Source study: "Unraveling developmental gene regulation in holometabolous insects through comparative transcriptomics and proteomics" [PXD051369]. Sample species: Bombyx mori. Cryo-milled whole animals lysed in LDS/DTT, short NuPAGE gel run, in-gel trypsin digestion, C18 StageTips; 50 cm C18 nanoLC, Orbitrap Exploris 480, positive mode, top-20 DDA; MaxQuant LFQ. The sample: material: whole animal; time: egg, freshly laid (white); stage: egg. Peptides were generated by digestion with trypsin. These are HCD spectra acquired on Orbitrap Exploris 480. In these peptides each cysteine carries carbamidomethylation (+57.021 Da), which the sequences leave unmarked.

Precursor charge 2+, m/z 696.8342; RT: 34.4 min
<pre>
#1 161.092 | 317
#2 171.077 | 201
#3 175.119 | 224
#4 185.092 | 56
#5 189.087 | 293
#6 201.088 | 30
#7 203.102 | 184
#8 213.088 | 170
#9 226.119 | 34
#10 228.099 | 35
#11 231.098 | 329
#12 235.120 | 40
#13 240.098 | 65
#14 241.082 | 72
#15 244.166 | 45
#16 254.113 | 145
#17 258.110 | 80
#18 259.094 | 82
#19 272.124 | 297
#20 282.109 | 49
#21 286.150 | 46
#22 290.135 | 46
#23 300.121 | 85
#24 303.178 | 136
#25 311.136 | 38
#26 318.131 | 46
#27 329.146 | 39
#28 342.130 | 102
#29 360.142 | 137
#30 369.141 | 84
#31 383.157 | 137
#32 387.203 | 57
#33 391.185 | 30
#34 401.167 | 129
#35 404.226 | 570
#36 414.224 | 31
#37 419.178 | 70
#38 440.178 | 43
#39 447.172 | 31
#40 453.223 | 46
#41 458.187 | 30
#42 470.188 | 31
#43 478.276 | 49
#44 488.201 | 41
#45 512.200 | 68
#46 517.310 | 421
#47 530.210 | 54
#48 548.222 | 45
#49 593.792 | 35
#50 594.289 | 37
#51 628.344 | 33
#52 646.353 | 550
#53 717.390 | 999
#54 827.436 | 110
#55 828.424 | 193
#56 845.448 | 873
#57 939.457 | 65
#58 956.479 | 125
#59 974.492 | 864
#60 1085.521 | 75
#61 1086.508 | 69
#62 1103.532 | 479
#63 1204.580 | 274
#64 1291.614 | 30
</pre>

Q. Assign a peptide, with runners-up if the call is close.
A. TSTEEQAEITQR - very high

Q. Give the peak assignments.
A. y1 175.12, y2 303.18, y3 404.23, y4 517.31, y5 646.35, y6 717.39, y7 845.45, y8 974.49, y9 1103.53, y10 1204.58, y11 1291.61, b2 189.09, b3 290.14, b4 419.18, b5 548.22, y2-NH3 286.15, y3-NH3 387.20, y5-H2O 628.34, y7-H2O 827.44, y7-NH3 828.42, y7-H2O(2+) 414.22, y8-H2O 956.48, y9-H2O 1085.52, y9-NH3 1086.51, y10-H2O(2+) 593.79, b2-H2O 171.08, b3-H2O 272.12, b4-H2O 401.17, b5-H2O 530.21, a2 161.09, a4 391.19, internal AE 201.09, internal TE-CO 203.10, internal TE-H2O 213.09, internal TE 231.10, internal EQ-H2O 240.10, internal EE-H2O 241.08, internal EQ 258.11, internal EE 259.09, internal STE-H2O 300.12, internal EQA-H2O 311.14, internal STE 318.13, internal EQA 329.15, internal TEE-H2O 342.13, internal TEE 360.14, internal STEE 447.17, internal EEQA 458.19, internal TEEQ 488.20, y10-H2O(2+) iso1 594.29

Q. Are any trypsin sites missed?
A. Missed sites: 0.

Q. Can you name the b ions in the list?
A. b2, b3, b4 and b5.